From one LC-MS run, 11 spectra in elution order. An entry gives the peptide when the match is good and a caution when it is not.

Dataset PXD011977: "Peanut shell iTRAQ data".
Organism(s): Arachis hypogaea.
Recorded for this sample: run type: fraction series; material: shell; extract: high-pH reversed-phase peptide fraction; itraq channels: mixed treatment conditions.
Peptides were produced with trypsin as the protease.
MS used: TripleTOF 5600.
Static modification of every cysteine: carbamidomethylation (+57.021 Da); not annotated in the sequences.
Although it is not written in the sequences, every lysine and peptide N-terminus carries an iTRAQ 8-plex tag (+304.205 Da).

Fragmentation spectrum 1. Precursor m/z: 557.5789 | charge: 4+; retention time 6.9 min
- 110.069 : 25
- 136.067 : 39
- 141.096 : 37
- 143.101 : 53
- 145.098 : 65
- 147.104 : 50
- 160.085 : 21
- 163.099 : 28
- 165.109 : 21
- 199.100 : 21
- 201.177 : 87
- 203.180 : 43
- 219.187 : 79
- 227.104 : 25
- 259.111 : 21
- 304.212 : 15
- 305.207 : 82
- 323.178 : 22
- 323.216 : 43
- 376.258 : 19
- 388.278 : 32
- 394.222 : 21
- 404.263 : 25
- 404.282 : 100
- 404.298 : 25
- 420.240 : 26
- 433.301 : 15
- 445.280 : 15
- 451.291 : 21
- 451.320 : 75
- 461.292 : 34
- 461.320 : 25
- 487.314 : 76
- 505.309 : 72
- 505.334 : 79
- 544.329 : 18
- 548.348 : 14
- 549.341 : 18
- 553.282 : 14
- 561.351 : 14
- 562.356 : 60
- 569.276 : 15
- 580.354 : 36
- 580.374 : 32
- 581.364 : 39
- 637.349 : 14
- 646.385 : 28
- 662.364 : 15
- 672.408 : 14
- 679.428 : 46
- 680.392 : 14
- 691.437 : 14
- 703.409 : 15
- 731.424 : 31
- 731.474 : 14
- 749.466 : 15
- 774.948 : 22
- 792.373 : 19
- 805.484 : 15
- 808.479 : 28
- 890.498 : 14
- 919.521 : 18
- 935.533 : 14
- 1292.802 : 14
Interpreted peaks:
404.282: b1
451.320: y1
487.314: b2-H2O
505.334: b2
562.356: y2-H2O
580.354: y2
646.385: b6^2+
679.428: y3
731.424: b4
774.948: b8^2+
808.479: y4
919.521: y5-NH3
Assignment: VTPEQKQEVEK
Conf.: almost certain
Other possibilities: none in contention

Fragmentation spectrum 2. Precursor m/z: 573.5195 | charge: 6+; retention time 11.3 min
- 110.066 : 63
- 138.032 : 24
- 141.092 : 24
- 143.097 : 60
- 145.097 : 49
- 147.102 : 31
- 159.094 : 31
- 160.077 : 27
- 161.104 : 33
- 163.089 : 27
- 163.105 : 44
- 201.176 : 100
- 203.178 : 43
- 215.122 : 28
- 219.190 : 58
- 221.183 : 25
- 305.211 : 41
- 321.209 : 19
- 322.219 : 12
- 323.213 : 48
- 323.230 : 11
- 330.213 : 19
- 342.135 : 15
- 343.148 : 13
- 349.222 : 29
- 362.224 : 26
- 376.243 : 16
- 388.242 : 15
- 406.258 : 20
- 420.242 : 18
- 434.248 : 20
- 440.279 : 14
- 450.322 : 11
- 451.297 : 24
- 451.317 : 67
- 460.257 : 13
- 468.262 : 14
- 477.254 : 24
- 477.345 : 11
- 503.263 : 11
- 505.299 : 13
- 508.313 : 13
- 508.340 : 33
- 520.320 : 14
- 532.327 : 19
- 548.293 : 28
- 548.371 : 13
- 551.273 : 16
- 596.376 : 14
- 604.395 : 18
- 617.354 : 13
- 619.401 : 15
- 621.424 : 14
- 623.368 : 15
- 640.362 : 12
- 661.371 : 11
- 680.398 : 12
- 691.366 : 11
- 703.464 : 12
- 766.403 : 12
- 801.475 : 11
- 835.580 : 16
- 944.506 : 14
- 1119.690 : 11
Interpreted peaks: nothing assigned
Assignment: unknown

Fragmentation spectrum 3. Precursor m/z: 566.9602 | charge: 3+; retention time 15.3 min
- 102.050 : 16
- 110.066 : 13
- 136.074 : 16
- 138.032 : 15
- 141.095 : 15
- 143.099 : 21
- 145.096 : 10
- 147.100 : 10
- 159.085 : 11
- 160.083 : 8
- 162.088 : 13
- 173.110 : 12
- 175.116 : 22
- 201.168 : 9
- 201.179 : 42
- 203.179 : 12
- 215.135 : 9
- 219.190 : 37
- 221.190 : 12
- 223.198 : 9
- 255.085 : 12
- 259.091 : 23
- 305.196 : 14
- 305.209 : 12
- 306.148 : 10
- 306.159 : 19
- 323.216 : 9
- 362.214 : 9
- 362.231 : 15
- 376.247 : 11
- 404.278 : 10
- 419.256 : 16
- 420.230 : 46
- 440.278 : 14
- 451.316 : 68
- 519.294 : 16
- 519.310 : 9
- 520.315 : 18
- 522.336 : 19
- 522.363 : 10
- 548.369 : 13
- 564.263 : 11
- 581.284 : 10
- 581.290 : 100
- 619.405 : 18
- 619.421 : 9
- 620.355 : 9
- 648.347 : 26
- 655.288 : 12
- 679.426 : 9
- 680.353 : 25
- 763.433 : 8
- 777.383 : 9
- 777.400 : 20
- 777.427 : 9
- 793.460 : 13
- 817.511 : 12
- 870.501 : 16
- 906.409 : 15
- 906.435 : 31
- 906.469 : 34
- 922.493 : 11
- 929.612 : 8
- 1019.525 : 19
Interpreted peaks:
175.116: y1
305.209: intact tag
564.263: y4-NH3
581.284: y4
680.353: y5
777.400: b4
906.435: b5
922.493: y7
1019.525: b6
Assignment: QTENEIVQMFR
Conf.: about even
Other possibilities: none in contention

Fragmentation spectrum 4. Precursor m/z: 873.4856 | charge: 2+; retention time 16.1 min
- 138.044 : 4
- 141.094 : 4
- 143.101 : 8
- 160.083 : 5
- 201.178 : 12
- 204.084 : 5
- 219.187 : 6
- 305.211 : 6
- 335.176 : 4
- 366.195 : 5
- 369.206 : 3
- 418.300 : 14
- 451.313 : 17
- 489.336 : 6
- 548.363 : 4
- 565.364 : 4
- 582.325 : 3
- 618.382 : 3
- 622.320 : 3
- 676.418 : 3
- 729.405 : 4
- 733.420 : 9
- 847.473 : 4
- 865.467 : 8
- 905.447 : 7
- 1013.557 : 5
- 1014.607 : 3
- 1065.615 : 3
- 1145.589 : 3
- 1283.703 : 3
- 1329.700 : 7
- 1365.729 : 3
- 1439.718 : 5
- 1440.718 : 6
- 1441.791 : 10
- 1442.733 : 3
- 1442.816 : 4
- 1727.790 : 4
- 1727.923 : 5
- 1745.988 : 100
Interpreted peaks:
418.300: b1
451.313: y1
489.336: b2
565.364: y2
618.382: b3
733.420: b4
905.447: b6
1013.557: y6
Assignment: LAEDGDIYNK
Conf.: highly likely
Other possibilities: none in contention

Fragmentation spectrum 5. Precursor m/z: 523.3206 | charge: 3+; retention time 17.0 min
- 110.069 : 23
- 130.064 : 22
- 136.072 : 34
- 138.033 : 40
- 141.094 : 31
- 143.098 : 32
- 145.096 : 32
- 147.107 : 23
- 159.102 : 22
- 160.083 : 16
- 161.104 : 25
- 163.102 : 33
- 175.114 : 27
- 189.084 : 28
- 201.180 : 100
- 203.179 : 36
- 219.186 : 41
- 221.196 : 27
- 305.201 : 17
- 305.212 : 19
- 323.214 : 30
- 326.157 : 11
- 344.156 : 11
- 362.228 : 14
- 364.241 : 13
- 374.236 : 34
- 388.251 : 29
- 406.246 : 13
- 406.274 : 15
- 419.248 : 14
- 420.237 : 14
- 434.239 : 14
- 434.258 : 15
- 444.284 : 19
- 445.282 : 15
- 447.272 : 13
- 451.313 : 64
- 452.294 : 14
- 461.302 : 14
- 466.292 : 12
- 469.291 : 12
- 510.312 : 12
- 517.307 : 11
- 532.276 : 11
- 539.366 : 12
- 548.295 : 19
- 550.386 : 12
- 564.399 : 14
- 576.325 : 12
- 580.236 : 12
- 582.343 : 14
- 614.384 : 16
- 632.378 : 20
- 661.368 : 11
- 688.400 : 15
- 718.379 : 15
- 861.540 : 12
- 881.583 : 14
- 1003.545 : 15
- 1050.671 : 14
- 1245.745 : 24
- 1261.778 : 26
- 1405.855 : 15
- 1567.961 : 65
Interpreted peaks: nothing assigned
Assignment: unknown

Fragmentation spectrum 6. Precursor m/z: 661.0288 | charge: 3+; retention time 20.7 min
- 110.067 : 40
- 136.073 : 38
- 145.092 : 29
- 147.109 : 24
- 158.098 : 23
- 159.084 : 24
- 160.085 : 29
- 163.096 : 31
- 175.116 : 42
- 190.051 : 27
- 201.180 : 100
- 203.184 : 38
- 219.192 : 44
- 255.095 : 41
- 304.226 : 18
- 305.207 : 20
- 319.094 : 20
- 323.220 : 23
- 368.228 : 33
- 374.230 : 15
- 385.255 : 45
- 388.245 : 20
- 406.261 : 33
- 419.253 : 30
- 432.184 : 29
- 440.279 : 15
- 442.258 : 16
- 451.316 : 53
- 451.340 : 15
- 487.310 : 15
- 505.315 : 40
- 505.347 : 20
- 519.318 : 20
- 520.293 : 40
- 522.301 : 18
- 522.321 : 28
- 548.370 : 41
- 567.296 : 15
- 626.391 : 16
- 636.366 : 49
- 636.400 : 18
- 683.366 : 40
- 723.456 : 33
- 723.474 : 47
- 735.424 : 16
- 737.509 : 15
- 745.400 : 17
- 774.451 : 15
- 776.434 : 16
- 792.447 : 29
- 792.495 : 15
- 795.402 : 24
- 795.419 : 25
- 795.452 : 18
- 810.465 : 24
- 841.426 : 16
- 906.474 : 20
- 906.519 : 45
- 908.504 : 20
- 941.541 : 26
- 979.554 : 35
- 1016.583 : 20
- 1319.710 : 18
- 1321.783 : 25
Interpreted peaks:
136.073: immonium Y
175.116: y1
368.228: y3-NH3
385.255: y3
520.293: b2
626.391: y5
683.366: b3
723.456: y6
795.402: y14^2+
810.465: y7
841.426: b5
941.541: y8
Assignment: SQYASAQMSPIQPLR
Conf.: more likely than not
Other possibilities: none in contention

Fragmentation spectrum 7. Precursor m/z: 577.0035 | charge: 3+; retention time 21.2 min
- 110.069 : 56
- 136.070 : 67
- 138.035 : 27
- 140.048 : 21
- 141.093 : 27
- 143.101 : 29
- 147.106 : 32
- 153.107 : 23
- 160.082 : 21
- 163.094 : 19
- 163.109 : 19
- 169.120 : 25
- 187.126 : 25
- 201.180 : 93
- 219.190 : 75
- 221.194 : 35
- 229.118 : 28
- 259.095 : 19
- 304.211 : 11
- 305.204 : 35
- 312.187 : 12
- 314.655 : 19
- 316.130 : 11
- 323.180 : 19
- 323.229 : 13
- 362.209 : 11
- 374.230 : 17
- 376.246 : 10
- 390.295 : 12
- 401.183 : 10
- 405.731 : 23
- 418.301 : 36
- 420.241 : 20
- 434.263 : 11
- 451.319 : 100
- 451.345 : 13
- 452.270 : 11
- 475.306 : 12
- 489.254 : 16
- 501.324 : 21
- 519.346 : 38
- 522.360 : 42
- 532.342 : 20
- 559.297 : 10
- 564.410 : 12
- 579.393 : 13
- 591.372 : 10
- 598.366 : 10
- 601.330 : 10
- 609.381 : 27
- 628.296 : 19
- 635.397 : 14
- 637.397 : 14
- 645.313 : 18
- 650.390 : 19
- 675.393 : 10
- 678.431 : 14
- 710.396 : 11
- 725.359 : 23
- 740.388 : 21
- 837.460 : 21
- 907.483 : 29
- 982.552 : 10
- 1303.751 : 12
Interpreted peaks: nothing assigned
Assignment: none found

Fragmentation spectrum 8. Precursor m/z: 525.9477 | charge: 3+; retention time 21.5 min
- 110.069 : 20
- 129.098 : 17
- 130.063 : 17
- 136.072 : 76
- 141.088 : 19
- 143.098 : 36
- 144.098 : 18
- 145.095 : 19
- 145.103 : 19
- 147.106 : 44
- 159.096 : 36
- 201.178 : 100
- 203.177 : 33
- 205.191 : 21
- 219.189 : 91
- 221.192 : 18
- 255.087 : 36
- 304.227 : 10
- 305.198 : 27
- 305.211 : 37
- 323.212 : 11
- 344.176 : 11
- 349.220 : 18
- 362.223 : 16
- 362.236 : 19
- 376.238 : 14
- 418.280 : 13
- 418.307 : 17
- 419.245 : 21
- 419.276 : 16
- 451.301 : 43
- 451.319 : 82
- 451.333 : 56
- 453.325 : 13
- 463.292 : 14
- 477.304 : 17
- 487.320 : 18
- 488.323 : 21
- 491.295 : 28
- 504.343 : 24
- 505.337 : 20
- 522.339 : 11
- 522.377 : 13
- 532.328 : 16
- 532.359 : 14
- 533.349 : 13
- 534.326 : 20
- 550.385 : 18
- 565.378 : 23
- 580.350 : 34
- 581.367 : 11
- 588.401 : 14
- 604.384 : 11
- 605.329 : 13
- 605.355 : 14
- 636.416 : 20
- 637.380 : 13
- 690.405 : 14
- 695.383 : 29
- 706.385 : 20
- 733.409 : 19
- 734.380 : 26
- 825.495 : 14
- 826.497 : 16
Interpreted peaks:
305.211: intact tag
451.319: y1
463.292: a1
491.295: b1
580.350: y2
605.329: b2
695.383: y3
706.385: a3
734.380: b3
Assignment: WNEFDEK
Conf.: more likely than not
Other possibilities: none in contention

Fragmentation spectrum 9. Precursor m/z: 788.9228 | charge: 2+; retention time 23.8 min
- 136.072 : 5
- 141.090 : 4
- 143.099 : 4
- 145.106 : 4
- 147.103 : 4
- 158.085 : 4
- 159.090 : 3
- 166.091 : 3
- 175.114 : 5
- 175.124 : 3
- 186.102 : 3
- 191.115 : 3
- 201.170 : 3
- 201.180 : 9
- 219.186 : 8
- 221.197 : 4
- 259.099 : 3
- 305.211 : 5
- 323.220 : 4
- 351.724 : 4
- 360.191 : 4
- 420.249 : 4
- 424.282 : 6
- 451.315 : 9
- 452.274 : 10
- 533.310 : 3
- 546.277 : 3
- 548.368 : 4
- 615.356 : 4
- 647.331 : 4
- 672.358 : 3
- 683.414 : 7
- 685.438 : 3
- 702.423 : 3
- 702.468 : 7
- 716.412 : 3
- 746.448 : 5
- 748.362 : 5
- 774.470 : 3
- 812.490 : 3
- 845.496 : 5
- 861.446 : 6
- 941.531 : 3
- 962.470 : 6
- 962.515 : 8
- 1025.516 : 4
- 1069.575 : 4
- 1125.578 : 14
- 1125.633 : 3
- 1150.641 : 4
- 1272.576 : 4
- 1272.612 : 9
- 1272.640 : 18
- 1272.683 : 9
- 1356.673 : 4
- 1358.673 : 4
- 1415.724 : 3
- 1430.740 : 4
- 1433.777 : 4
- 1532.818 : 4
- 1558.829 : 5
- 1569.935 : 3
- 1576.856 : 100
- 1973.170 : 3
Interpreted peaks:
305.211: intact tag
424.282: a1
452.274: b1
615.356: b2
748.362: y7
861.446: y8
Assignment: FYTLTTGANER
Conf.: about even
Other possibilities: none in contention

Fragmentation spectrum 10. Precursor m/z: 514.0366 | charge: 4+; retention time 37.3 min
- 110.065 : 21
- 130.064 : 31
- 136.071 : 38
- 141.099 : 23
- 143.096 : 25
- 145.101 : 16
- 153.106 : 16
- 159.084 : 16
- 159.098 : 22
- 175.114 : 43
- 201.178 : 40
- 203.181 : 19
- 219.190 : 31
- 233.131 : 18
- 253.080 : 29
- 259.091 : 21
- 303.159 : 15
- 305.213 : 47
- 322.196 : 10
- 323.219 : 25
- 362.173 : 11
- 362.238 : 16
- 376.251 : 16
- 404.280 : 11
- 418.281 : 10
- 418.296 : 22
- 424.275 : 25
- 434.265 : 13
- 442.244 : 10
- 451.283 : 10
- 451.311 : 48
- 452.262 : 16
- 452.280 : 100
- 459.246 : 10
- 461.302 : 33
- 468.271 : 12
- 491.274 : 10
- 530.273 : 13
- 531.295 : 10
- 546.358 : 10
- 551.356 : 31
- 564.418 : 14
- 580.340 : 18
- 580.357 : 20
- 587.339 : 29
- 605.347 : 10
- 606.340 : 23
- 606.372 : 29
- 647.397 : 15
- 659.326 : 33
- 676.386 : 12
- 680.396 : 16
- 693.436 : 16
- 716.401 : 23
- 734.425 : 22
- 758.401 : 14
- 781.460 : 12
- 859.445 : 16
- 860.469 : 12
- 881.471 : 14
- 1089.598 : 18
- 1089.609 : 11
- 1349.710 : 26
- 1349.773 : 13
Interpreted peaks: nothing assigned
Assignment: no peptide assigned

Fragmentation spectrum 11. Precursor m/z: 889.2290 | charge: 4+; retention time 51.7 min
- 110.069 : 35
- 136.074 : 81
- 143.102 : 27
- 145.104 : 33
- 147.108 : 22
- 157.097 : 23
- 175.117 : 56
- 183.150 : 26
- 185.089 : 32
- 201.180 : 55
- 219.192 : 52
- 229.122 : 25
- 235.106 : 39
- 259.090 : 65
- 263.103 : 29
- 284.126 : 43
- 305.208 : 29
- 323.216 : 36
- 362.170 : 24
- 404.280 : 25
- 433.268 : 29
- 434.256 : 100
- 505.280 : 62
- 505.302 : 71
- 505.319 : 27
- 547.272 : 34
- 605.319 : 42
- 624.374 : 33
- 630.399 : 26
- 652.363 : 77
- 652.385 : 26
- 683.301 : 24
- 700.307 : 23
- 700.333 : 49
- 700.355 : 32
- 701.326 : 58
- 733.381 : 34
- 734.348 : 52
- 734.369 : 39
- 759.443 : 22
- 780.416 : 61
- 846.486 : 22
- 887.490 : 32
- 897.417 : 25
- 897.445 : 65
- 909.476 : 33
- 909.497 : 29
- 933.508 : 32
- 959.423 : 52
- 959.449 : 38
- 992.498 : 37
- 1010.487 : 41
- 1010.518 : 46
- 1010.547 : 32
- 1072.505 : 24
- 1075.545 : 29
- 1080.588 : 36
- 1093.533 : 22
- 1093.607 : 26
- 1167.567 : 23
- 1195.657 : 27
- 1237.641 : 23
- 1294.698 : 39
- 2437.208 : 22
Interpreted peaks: nothing assigned
Assignment: no reliable match